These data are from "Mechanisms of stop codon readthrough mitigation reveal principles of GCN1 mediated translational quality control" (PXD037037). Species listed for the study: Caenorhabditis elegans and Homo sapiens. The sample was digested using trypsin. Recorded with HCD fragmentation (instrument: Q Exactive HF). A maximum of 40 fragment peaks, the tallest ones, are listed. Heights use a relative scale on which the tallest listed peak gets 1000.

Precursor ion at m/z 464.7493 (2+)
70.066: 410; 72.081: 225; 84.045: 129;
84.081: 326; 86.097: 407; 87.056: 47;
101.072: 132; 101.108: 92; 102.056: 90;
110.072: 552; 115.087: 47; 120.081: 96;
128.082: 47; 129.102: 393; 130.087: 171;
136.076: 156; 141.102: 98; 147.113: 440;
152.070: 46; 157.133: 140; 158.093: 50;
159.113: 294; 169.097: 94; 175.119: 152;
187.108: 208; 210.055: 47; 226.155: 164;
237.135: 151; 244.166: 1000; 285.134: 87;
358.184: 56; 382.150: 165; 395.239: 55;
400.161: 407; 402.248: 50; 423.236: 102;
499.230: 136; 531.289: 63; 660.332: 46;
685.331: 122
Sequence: SVVHFDPK
Certainty: 0.95
Close rivals: none in contention
PTMs: none
Elemental formula: C43H65N11O12
Precursor mass error: +2.8 ppm
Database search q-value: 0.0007
Source protein: Eukaryotic translation initiation factor 3 subunit C (eif-3.C, O02328)
Species: Caenorhabditis elegans
Measured neutral mass: 927.484 Da
What each peak is: 70.066 (Imm-P), 72.081 (Imm-V), 84.081 (Imm-K-NH3), 101.108 (Imm-K), 110.072 (Imm-H), 120.081 (Imm-F), 129.102 (y1-H2O), 130.087 (y1-NH3), 147.113 (y1), 159.113 (a2), 169.097 (b2-H2O), 187.108 (b2), 226.155 (y2-H2O), 237.135 (internal-VH), 244.166 (y2), 285.134 (internal-HF), 395.239 (a4), 400.161 (internal-HFD), 423.236 (b4), 499.230 (internal-VHFD), 685.331 (b6)